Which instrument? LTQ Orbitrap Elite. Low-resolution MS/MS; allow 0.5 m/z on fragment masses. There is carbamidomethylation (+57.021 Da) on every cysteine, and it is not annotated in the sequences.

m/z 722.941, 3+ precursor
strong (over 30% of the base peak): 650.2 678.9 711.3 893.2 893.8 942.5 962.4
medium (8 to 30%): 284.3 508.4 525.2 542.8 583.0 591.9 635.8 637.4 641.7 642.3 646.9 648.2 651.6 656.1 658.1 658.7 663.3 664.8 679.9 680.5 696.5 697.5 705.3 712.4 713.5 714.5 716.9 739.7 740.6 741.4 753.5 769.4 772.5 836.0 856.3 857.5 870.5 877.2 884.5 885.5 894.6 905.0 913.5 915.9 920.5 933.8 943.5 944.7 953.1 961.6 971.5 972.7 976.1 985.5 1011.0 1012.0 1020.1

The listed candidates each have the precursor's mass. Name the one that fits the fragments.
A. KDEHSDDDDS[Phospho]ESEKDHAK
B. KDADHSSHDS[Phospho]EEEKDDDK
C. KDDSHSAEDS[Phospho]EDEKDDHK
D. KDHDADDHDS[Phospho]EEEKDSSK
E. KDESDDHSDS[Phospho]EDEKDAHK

Choice C, KDDSHSAEDS[Phospho]EDEKDDHK. How many b and y ions does each candidate match? 6 for A, 7 for B, 16 for C, 7 for D and 8 for E.

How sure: 99%
Peak annotations:
y2 284.3
y9^2 591.9
y15^2 905.0
y16^2 962.4
y17^2 1020.1
b8 870.5
b9 985.5
b16^2 942.5
y6-18 753.5
b12-98^2 650.2
b15-98^2 836.0
b16-98^2 893.8
b17^2 or y17-18^2 1011.0